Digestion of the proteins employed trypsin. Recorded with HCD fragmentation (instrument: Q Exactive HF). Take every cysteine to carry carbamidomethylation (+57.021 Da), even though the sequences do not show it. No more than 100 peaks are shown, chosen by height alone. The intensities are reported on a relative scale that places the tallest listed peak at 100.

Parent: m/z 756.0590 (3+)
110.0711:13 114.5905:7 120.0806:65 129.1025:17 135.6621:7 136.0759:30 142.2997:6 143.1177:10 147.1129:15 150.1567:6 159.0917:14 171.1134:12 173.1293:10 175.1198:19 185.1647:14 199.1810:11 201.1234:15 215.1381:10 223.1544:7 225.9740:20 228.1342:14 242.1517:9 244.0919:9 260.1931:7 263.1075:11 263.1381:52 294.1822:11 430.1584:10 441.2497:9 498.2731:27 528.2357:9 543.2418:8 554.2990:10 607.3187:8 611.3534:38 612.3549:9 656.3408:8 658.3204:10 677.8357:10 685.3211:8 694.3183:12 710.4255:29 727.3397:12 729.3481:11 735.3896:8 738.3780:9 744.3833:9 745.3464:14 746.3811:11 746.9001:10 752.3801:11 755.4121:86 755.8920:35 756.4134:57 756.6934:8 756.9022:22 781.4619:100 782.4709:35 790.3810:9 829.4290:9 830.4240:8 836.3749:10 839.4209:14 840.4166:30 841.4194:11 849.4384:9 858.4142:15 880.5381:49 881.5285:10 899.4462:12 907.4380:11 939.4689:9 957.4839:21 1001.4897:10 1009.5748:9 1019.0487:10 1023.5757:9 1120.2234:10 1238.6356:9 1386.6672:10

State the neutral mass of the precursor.
M = (m/z − 1.00728) × 3 = 2265.155 Da.

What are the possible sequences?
{"AGVTEAESLVADNEVAVIGFFK": "99%"}

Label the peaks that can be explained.
147.11 y1 +K; 294.18 y2 +F; 441.25 y3 +F; 498.27 y4 +G; 611.35 y5 +I; 710.43 y6 +V; 781.46 y7 +A; 880.54 y8 +V; 1009.57 y9 +E; 1238.64 y11 +DN; 228.13 b3 +AGV; 745.35 b8; 858.41 b9 +L; 957.48 b10 +V; 129.10 y1-H2O; 840.42 b9-H2O; 939.47 b10-H2O; 830.42 a9; 143.12 internal VA-CO; 171.11 internal VA; 173.13 internal VT-CO; 201.12 internal VT; 244.09 internal NE; 430.16 internal ADNE; 120.08 imm. F; 612.35 y5 isotope; 782.47 y7 isotope; 841.42 b9-H2O isotope

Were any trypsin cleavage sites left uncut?
None were missed.

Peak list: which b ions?
b3, b8, b9 and b10.